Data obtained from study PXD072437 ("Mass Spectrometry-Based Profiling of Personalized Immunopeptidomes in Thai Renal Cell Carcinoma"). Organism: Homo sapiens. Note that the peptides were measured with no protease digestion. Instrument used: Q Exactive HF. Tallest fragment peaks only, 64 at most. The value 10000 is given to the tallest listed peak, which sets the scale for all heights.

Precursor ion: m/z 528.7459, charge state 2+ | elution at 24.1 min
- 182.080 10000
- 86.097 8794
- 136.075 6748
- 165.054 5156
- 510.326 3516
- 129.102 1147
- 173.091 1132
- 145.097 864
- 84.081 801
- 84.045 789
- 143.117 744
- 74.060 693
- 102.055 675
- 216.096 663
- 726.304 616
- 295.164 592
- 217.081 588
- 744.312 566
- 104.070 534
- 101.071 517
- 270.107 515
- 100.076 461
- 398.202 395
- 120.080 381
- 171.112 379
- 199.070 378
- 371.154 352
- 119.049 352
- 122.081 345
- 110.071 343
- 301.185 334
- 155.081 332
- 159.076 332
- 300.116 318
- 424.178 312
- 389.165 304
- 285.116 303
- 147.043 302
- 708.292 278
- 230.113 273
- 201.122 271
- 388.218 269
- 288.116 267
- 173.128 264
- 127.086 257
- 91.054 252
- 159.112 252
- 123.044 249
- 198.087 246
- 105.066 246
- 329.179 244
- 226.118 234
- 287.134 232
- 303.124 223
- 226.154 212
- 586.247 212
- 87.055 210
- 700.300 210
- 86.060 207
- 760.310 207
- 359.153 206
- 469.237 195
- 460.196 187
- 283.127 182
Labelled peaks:
- 182.080: y1 +Y
- 295.164: y2 +L
- 173.091: b2 +AT
- 288.116: b3 +D
- 389.165: b4 +T
- 460.196: b5 +A
- 155.081: b2-H2O
- 270.107: b3-H2O
- 371.154: b4-H2O
- 586.247: b7-H2O
- 744.312: b9-H2O
- 145.097: a2
- 143.117: int. GL-CO
- 159.076: int. AS
- 171.112: int. GL
- 198.087: int. ASG-H2O
- 199.070: int. TD-H2O
- 216.096: int. ASG
- 217.081: int. TD
- 303.124: int. SGTG
- 329.179: int. GTGL
- 74.060: imm T
- 86.097: imm L/I
- 136.075: imm Y
Potential peptides:
* ATDTASGTGLY (confidence 0.99)
Molecular formula: C44H69N11O19
Theoretical neutral mass: 1055.4771 Da
Bonds covered: 6 of 10
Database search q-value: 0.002
Protein: Zinc finger protein 574 (ZNF574, Q6ZN55)